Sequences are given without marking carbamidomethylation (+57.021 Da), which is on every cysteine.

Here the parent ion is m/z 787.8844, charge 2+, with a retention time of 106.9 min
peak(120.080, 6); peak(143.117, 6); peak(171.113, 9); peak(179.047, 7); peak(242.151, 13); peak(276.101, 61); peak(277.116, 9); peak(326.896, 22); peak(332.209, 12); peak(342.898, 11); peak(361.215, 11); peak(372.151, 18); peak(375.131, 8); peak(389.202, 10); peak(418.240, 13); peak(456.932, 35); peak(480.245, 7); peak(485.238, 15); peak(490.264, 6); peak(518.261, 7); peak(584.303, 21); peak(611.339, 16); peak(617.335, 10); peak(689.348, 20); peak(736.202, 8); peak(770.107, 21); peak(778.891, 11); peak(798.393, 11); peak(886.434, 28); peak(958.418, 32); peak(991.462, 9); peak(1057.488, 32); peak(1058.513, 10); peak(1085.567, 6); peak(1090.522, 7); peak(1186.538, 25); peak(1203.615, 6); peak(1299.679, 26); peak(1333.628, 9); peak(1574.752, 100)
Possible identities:
- GIAFEVCDVVLHTD | probable
Formula: C69H107N17O23S | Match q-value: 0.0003 | Peptide ends: one end was not made by the enzyme | Order not fixed by the main ion series: G1-I2, D8-V9, H12-D14
Peak identities:
* 120.080 = immonium F
* 143.117 = a2
* 171.113 = b2
* 242.151 = b3
* 372.151 = y3
* 375.131 = internal VCD
* 485.238 = y4
* 490.264 = a5
* 518.261 = b5
* 584.303 = y5
* 617.335 = b6
* 798.393 = y7
* 958.418 = y8
* 991.462 = b9
* 1057.488 = y9
* 1090.522 = b10
* 1186.538 = y10
* 1203.615 = b11
* 1333.628 = y11
* 1574.752 = prec

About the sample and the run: Proteolysis was carried out with trypsin. The measurements were made on TripleTOF 5600.